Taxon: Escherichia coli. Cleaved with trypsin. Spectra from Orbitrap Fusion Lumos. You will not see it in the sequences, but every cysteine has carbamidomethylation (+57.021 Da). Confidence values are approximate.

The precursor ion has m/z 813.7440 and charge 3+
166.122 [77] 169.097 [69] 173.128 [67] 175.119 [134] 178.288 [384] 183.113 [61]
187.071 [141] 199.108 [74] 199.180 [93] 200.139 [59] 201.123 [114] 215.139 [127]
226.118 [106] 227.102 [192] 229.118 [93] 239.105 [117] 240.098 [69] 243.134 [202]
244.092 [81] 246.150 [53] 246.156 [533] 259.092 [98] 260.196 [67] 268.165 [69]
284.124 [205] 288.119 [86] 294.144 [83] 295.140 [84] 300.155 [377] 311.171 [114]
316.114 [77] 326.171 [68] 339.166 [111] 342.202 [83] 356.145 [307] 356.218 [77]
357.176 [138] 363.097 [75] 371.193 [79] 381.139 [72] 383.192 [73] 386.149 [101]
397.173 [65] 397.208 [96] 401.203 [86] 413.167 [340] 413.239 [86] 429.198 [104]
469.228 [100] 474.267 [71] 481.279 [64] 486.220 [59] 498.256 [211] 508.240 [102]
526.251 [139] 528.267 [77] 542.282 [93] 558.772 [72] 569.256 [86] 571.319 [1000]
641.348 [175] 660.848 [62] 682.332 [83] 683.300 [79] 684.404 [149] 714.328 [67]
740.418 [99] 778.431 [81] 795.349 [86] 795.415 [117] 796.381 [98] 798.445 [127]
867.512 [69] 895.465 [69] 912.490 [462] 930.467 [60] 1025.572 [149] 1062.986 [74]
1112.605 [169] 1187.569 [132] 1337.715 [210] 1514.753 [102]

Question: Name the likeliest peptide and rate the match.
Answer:
1) GEILEVVSDCPQSINNIPLDAR | 99%

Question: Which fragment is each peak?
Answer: 175.119 is y1, 187.071 is b2, 246.156 is y2, 300.155 is b3, 326.171 is internal PLD, 342.202 is internal LEV, 356.218 is internal EIL, 363.097 is internal SDC, 386.149 is internal CPQ, 397.208 is internal PLDA, 401.203 is internal VVSD, 413.239 is b4, 474.267 is y4, 542.282 is b5, 571.319 is y5, 641.348 is b6, 660.848 is y12-NH3++, 684.404 is y6, 740.418 is b7, 798.445 is y7, 895.465 is y8-NH3, 912.490 is y8, 1025.572 is y9, 1112.605 is y10, 1337.715 is y12

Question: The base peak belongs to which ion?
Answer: m/z 571.319: y5, the last 5 residues (PLDAR), charge 1+.

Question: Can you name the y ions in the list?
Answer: y1, y2, y4, y5, y6, y7, y8, y9, y10 and y12.

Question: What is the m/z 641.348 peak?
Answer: m/z 641.348 = b6; the first 6 residues (GEILEV), charge 1+.

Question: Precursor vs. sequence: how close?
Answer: Expected m/z 813.7443; deviation -0.4 ppm.